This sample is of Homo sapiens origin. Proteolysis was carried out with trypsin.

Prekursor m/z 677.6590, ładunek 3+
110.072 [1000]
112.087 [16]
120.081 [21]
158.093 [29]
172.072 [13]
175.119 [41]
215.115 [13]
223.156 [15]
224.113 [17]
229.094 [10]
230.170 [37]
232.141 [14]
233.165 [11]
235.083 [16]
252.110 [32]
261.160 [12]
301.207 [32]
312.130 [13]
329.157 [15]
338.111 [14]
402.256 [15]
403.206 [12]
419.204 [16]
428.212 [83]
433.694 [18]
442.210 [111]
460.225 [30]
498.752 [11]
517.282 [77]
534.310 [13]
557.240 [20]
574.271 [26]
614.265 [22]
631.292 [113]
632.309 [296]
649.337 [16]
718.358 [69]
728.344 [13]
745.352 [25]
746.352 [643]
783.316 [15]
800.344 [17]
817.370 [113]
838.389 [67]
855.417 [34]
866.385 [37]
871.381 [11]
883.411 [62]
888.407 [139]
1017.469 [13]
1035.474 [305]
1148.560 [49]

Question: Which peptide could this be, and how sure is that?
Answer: [+229.1629]-ATDDNHIFAWGNGGNGR (0.99)

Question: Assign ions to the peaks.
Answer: 110.07 [Imm-H], 112.09 [Imm-R-NH3], 120.08 [Imm-F], 158.09 [y1-NH3], 172.07 [internal-GN], 175.12 [y1], 215.12 [y2-NH3], 224.11 [internal-NH-CO], 229.09 [internal-GNG], 230.17 [tag ion], 232.14 [y2], 233.17 [internal-IF-CO], 252.11 [internal-NH], 261.16 [internal-IF], 301.21 [b1], 329.16 [y3-NH3], 402.26 [b2], 403.21 [y4], 433.69 [b6-NH3++], 442.21 [b6++], 460.23 [y5], 498.75 [b7++], 517.28 [b3], 557.24 [y6-NH3], 574.27 [y6], 614.27 [y7-NH3], 631.29 [y7], 632.31 [b4], 718.36 [a5], 728.34 [b5-H2O], 746.35 [b5], 800.34 [y8-NH3], 817.37 [y8], 855.42 [a6], 866.39 [b6-NH3], 871.38 [y9-NH3], 883.41 [b6], 888.41 [y9], 1035.47 [y10], 1148.56 [y11]

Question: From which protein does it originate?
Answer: Serine/threonine-protein kinase Nek9 (NEK9, Q8TD19), residues 665 to 681.

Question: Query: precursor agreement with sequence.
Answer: With a calculated m/z of 677.6592, the error comes to -0.3 ppm.

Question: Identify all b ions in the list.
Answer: b1, b2, b3, b4, b5, b6 and b7.

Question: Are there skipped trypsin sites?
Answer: It has none.